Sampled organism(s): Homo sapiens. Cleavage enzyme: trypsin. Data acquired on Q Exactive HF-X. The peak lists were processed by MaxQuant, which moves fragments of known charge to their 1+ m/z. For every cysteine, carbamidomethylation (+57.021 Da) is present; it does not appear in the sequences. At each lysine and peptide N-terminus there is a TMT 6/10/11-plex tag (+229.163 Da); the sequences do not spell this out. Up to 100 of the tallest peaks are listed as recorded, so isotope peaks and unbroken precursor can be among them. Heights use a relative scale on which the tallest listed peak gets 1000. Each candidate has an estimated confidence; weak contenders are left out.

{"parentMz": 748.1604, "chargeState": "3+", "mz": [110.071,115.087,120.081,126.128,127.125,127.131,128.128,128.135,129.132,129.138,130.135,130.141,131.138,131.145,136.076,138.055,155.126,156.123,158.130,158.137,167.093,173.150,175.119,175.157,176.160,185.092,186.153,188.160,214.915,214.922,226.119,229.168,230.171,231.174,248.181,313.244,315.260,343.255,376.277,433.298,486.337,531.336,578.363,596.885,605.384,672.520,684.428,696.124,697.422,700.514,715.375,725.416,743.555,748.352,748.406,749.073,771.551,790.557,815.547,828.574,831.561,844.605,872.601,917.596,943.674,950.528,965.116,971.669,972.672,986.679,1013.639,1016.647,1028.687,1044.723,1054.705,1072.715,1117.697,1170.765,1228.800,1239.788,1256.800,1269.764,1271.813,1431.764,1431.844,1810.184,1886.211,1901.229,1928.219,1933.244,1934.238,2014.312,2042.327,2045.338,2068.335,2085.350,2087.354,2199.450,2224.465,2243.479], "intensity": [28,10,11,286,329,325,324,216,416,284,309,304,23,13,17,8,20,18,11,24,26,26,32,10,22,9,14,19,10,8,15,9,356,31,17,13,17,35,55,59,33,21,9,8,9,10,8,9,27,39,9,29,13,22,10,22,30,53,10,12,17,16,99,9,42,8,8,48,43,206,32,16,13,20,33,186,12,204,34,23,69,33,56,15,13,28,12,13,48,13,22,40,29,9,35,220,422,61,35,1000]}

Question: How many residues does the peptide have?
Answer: Residue count: 13.

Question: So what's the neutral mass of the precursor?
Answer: Take the m/z, subtract 1.00728, multiply what remains by 3, and you get 2241.459 Da.

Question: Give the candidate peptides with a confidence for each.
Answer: LKATVTPSPVKGK - almost certain, 99%

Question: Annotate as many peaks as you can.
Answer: 126.128 = reporter, 127.125 = reporter, 127.131 = reporter, 128.128 = reporter, 128.135 = reporter, 129.132 = reporter, 129.138 = reporter, 130.135 = reporter, 130.141 = reporter, 131.138 = reporter, 131.145 = reporter, 230.171 = intact tag, 231.174 = intact tag isotope, 315.260 = a1, 343.255 = b1, 376.277 = y1, 433.298 = y2, 486.337 = b5(2+), 672.520 = a2, 700.514 = b2, 743.555 = a3, 771.551 = b3, 790.557 = y3, 844.605 = a4, 872.601 = b4, 943.674 = a5, 971.669 = b5, 972.672 = b5 isotope, 986.679 = y5, 1044.723 = a6, 1054.705 = b6-H2O, 1072.715 = b6, 1170.765 = y7, 1228.800 = a8, 1256.800 = b8, 1271.813 = y8, 1810.184 = b11

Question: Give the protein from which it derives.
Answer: Nuclear ubiquitous casein and cyclin-dependent kinase substrate 1 (NUCKS1, Q9H1E3), residues 174 to 186.

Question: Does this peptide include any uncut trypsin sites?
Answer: 2; cleavage was missed after K2 and K11.

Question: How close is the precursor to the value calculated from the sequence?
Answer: The calculated value is m/z 748.1605, and the resulting error is -0.1 ppm.

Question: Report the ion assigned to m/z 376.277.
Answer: Ion y1 is the peak at m/z 376.277: the last residue (K), charge 1+.